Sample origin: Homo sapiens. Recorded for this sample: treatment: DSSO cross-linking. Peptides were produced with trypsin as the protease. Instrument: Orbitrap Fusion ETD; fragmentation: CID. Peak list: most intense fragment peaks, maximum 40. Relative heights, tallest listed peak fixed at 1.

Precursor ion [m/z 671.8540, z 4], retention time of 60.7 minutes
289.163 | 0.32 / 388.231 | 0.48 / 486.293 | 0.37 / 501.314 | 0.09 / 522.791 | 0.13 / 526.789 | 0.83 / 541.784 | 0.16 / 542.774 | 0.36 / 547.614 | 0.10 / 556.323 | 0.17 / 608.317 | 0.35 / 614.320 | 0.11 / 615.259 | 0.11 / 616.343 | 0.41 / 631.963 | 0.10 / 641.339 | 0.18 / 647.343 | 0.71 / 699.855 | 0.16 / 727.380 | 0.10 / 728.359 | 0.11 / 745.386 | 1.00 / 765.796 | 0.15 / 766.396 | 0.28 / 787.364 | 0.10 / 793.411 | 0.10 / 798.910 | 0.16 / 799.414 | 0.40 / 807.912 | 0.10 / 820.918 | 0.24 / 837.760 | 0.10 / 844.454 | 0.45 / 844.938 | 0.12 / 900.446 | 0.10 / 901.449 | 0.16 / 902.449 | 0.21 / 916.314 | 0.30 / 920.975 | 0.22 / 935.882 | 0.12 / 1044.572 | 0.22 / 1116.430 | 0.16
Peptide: LTTEEQEKVAVPEGEK(+72.02)VETPGVDK
Confidence: 40%
Also possible: other (60%)
Precursor neutral mass: 2683.387 Da
Labelled peaks: y9^2 = 522.79, b16^3 = 614.32, y6 = 616.34, b17^3 = 647.34, y7-H2O = 727.38, y7-NH3 = 728.36, y7 = 745.39, b15^2 = 820.92, y8 = 844.45, b16^2 = 920.98, y9 = 1044.57